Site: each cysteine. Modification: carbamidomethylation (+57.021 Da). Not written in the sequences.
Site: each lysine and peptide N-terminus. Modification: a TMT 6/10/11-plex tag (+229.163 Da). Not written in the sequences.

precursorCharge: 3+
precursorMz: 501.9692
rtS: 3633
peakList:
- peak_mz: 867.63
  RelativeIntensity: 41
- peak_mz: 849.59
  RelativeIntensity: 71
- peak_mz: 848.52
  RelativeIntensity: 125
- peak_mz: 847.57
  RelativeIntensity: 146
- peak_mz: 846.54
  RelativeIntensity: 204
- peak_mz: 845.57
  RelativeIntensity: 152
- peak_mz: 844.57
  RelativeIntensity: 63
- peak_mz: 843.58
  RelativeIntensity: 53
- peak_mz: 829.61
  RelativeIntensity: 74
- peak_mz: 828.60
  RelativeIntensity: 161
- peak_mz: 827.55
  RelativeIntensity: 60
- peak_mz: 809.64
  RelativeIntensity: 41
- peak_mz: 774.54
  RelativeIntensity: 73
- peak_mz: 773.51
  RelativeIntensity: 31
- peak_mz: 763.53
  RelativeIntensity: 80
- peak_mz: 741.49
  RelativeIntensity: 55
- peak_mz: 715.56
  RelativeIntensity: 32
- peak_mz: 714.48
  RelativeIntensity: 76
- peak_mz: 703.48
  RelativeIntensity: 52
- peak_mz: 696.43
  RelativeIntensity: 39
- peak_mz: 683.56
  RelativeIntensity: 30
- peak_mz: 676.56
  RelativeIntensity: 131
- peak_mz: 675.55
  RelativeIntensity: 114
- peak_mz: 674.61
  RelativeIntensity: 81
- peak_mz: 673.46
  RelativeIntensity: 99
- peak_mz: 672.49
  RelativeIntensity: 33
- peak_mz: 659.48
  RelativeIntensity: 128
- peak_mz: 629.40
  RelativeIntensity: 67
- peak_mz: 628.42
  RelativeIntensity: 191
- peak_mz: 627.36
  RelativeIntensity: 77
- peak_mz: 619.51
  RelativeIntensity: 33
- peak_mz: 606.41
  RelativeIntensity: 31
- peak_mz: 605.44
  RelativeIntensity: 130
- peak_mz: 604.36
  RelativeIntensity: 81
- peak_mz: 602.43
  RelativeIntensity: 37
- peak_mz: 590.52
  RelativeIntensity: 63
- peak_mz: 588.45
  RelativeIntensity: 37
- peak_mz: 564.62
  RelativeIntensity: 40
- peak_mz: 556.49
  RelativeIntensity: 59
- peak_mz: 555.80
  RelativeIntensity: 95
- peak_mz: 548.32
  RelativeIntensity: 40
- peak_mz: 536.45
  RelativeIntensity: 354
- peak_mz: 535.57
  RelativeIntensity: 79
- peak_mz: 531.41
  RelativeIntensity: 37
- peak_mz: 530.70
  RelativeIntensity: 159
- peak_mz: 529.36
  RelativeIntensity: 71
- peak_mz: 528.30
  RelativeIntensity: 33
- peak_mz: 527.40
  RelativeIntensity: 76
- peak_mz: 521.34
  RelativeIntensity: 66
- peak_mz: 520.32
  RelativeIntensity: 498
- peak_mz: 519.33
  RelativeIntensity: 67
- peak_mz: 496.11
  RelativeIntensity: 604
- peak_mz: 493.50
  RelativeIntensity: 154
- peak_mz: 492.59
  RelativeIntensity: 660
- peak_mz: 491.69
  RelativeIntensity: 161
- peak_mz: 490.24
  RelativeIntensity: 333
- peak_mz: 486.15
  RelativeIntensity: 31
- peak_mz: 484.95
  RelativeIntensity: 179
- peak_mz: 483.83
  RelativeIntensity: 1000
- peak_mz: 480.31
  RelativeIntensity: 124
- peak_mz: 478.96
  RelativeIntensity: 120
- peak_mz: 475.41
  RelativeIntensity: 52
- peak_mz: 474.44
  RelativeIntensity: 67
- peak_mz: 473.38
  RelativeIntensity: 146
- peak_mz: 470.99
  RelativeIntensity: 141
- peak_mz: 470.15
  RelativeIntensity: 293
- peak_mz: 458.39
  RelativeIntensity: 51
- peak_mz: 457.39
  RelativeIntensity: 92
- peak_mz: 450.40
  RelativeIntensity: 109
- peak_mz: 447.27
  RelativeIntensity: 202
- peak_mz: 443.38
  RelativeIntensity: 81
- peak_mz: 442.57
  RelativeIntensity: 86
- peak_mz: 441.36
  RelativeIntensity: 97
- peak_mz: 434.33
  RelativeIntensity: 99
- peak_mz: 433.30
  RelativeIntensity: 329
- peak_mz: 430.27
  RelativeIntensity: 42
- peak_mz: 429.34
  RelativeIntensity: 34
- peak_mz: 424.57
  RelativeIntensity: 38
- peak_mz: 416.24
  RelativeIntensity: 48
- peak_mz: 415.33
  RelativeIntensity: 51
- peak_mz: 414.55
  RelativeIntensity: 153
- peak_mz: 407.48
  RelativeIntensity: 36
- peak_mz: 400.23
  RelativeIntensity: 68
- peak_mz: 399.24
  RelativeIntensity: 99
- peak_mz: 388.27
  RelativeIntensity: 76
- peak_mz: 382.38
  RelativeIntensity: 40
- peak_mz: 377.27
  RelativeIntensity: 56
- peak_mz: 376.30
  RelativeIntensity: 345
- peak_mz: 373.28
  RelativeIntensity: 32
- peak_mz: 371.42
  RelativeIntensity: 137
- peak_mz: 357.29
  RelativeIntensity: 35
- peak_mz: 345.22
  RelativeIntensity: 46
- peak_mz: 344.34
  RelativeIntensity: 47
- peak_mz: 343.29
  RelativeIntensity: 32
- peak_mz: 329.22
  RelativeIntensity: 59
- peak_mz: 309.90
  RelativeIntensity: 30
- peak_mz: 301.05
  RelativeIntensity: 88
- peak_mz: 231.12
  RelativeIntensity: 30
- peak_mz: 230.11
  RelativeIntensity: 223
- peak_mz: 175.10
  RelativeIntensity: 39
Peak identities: 376.30: y1, 433.30: y2, 520.32: y3, 619.51: y4, 763.53: y6, 457.39: b3, 741.49: b6, 371.42: b6 2+, 492.59: b9 2+, 536.45: b10 2+, 483.83: b9-H2O 2+, 429.34: a3, 496.11: precursor-H2O 3+, 377.27: y1 isotope, 434.33: y2 isotope, 521.34: y3 isotope
Possible sequences:
1. GIGVGQGSVSGK 0.95
Chemical formula: C59[13C]8H116N16[15N]2O20 | Monoisotopic mass: 1502.8822 Da | Precursor error: +2.3 ppm | Matched intensity: 38% | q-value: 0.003 | Source protein: Pyruvate kinase (Synpcc7942_0098, Q31S39) | Species: Synechococcus elongatus | Order not shown by the fragments: G1-G3, V4-Q6, G7-S8

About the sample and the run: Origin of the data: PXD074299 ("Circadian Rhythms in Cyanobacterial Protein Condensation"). Source species: Synechococcus elongatus PCC 7942 = FACHB-805. The study asks how the circadian clock controls glycogen metabolism in the cyanobacterium Synechococcus elongatus PCC 7942, focusing on rhythmic condensation of glycogen synthase GlgA. Cells collected at dawn and dusk were separated into insoluble pellet and soluble supernatant fractions, and their proteomes were compared by TMT-labelled quantitative proteomics. Recorded for this sample: strain: PCC 7942; time: dusk; extract: insoluble pellet fraction. For digestion, trypsin was used. Measured on Orbitrap Fusion Lumos (CID). The fragment scans are low resolution (about ±0.5 m/z).